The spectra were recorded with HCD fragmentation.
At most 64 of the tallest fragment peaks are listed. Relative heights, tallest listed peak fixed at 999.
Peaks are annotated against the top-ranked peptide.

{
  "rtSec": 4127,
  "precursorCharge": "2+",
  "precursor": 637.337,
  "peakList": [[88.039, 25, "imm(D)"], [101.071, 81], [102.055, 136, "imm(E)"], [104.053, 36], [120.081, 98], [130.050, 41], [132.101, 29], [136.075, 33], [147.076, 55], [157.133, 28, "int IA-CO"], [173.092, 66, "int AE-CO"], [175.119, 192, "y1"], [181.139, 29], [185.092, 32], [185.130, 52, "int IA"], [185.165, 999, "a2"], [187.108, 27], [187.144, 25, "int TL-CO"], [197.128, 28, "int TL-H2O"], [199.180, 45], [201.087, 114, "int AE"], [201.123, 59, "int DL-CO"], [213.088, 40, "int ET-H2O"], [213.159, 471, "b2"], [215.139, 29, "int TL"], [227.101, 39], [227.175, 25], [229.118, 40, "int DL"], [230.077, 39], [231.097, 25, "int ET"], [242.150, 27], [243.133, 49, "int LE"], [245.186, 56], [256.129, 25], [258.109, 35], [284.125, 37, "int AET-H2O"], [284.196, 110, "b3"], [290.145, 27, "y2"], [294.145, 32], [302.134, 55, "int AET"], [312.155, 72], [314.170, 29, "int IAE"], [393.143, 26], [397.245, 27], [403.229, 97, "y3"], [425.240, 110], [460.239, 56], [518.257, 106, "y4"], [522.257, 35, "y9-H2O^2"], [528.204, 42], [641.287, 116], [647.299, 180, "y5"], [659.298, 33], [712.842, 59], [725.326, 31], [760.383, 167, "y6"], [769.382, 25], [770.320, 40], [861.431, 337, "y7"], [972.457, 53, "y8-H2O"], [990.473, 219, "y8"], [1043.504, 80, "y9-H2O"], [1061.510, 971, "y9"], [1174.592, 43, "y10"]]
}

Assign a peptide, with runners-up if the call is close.
VIAETLEDLDR
Match probability: 99%

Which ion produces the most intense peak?
Identity of m/z 185.165: a2 - the first 2 residues (VI), charge 1+, minus CO.